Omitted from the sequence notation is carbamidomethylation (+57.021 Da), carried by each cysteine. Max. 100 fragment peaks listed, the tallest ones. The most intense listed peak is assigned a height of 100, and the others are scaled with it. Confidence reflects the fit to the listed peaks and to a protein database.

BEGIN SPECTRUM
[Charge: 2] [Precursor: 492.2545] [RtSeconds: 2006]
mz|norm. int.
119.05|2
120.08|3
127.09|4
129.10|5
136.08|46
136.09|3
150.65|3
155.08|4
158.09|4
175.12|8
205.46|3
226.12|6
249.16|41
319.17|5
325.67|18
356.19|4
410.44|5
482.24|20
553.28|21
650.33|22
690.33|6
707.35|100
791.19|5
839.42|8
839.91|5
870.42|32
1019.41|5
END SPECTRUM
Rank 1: IYGPAYSGR (prob. 99%)
PTMs: none
Calculated mass: 982.4872 Da
Explained intensity: 87%
Bonds covered: 7 of 8
Order not shown by the fragments: S7-G8
Annotated peaks:
internal GP-CO	127.09
imm Y	136.08
internal GP	155.08
y1-NH3	158.09
y1	175.12
internal GPA	226.12
a2	249.16
y3	319.17
y6^2	325.67
y4	482.24
y5	553.28
y6	650.33
y7-NH3	690.33
y7	707.35
y8	870.42

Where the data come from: Organism of origin: Homo sapiens. Precursor fragmentation: HCD.